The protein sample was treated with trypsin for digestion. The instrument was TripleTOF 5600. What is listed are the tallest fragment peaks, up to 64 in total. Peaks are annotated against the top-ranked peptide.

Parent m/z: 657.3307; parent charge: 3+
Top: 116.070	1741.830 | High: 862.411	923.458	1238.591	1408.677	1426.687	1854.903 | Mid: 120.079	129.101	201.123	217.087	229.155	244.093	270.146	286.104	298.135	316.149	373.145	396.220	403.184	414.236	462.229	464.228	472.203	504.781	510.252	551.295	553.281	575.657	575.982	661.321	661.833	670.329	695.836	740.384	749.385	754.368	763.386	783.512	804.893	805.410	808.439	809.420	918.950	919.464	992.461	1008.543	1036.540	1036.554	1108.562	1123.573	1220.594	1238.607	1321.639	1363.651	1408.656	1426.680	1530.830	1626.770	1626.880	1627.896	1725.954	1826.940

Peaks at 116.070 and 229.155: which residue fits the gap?
Gap: 113.085 | Match: leucine or isoleucine (L/I) | Residue mass: 113.084

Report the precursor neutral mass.
With 1.00728 as the proton mass, (m/z − 1.00728) × 3 = 1968.970 Da.

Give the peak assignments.
116.070	y1
229.155	y2
414.236	b4
551.295	b5
808.439	b8
923.458	b9
462.229	b9^2+
1036.540	b10
1123.573	b11
1238.607	b12
670.329	b13^2+
1426.680	b14
763.386	b15^2+
1626.770	b16
1741.830	b17
1854.903	b18
919.464	y18-NH3^2+
396.220	b4-H2O
510.252	b10-NH3^2+
553.281	b11-H2O^2+
1220.594	b12-H2O
1321.639	b13-H2O
661.321	b13-H2O^2+
1408.677	b14-H2O
754.368	b15-H2O^2+
804.893	b16-H2O^2+
862.411	b17-H2O^2+
918.950	b18-H2O^2+
1008.543	a10
201.123	int. LS
316.149	int. DLS
403.184	int. DTSV

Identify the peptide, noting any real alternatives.
DGKLHSGIDLSDTSVTDLP
Confidence in the match: 99%
Alternative assignments: none in contention

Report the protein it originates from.
Isoaspartyl peptidase/L-asparaginase (ASRGL1, A0A4X1VGM4), residues 303 to 321 (not unique: other genes encoding it, 3).

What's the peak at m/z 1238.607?
m/z 1238.607 is identified as b12, representing the first 12 residues (DGKLHSGIDLSD), charge 1+.

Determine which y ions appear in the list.
y1 and y2.

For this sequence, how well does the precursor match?
The calculated m/z is 657.3286, so the error is +3.2 ppm.